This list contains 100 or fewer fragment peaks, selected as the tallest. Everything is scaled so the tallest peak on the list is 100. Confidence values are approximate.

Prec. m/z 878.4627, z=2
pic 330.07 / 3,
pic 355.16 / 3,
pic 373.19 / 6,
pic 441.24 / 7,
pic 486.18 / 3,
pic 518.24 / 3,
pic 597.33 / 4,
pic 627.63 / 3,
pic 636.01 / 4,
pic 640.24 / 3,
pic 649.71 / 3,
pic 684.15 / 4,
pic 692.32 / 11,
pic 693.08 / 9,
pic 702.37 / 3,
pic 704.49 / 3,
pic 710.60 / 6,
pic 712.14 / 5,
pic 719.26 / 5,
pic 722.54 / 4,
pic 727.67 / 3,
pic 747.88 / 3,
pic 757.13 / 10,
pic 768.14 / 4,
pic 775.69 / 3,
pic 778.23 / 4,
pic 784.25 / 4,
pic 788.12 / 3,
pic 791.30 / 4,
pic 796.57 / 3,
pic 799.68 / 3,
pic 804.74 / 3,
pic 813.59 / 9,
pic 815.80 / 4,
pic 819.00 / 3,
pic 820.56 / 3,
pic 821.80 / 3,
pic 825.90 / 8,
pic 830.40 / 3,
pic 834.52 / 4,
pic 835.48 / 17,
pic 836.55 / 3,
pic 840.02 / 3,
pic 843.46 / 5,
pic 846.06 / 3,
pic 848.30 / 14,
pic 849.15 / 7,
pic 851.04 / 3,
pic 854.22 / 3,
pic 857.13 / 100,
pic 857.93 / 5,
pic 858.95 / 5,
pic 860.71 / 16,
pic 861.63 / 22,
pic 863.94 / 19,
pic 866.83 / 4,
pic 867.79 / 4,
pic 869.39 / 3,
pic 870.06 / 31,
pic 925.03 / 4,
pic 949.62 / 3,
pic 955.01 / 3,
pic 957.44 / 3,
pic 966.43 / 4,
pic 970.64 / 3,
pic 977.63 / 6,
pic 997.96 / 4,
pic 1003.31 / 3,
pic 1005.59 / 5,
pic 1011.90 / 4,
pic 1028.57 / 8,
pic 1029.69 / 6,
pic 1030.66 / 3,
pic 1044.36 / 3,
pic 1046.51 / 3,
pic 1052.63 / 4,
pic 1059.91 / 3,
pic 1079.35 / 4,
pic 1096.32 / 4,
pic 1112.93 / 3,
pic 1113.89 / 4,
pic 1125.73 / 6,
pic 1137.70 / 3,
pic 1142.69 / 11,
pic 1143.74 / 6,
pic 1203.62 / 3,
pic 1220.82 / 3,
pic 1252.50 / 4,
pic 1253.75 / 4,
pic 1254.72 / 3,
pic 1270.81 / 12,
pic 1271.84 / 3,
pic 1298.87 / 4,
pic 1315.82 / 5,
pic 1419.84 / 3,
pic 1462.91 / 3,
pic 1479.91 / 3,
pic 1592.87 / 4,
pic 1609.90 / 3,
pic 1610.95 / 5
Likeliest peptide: [Carbamyl]-SIEIQNGNFLRFFK [85%]; alternatively anything else [15%]
Elemental formula: C81H122N22O22
Calculated monoisotopic mass: 1754.9104 Da
Precursor error: +0.3 ppm
Matched intensity: 34%
Bonds covered: 10 of 13
Source protein: Purine biosynthesis transcriptional repressor PurR (purR, P37551)
Organism: Bacillus subtilis
Neutral mass: 1754.911 Da
Identified fragments:
  441.24 y3+
  857.13 y6+
  1142.69 y9+
  1270.81 y10+
  757.13 y12++
  813.59 y13++
  373.19 b3+
  1046.51 b9+
  1315.82 b11+
  1462.91 b12+
  1609.90 b13+
  1125.73 y9-NH3+
  355.16 b3-H2O+
  1592.87 b13-NH3+
  692.32 y5-H2O+ or y11++
  857.93 y6+ iso1
  1143.74 y9+ iso1
  1271.84 y10+ iso1

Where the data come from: The sample was obtained from Bacillus subtilis subsp. subtilis str. 168. Experimental condition: strain: 168 trp+; material: cells; extract: Lys-C digest; method: LTQ Orbitrap Elite, CID. Spectra were acquired by CID fragmentation. Expect fragment mass errors of up to 0.5 m/z.